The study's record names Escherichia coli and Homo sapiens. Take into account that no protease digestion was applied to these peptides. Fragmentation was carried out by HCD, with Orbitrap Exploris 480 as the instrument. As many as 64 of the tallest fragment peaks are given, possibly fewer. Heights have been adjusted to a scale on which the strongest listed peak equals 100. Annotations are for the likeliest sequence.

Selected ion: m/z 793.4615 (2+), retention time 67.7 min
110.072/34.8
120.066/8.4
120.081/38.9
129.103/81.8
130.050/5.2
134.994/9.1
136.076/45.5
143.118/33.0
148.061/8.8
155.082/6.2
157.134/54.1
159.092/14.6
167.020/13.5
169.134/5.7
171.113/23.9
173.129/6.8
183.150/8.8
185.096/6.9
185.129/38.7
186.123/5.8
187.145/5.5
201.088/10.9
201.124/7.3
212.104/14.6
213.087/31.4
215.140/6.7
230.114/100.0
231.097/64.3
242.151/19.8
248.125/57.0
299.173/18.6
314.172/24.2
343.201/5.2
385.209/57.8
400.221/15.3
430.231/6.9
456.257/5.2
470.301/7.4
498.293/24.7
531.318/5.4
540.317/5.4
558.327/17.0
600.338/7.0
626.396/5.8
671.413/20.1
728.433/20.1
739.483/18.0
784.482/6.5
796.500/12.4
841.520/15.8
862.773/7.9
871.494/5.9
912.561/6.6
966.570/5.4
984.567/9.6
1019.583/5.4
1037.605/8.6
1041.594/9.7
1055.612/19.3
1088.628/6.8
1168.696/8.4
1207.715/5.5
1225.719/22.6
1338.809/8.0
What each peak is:
  230.11 y2-H2O
  231.10 y2-NH3
  385.21 b4
  248.13 y2
  157.13 a2
  185.13 b2
  143.12 internal LG-CO
  498.29 b5
  314.17 b3
  171.11 internal LG
  1225.72 b13
  242.15 internal IQ
  1055.61 b11
  299.17 internal GIQ
  400.22 y4-H2O
  796.50 b8
  201.09 internal EA
  984.57 b10
  1037.61 b11-H2O
  1168.70 b12
  120.07 y1
  1338.81 b14
  470.30 a5
  1088.63 y11
  1207.72 b13-H2O
  966.57 b10-H2O
  531.32 y5
  343.20 y3-H2O
Peptide: AIEAIKLGSTAIGIQT
Confidence in the match: near certain
Molecular formula: C70H124N18O23 | Calculated monoisotopic mass: 1584.9087 Da | Matched intensity: 56% | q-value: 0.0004